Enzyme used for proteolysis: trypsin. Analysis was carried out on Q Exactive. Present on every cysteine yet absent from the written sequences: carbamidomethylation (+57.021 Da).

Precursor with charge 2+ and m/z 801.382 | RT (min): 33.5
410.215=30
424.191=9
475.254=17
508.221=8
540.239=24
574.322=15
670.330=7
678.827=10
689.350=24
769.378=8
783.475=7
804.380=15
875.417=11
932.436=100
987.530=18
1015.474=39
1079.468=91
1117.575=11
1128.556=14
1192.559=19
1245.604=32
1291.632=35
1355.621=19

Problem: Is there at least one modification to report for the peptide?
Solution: Yes, the peptide carries oxidation on M5.

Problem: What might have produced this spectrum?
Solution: FVYLM(ox)GADDVNVDK [99%]

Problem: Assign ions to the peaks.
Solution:
b3: 410.215
int YLM(ox): 424.191
y4: 475.254
y10(2+): 540.239
y5: 574.322
b5: 670.330
y6: 689.350
y7: 804.380
y8: 875.417
y9: 932.436
y10-64: 1015.474
y10: 1079.468
y11-64: 1128.556
y11: 1192.559
y12: 1355.621

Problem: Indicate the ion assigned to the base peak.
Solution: The signal at m/z 932.436 corresponds to y9, namely the last 9 residues (GADDVNVDK), charge 1+.

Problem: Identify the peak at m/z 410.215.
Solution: The m/z 410.215 peak is b3, meaning the first 3 residues (FVY), charge 1+.

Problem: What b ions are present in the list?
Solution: b3 and b5.

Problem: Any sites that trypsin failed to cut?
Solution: No site was missed.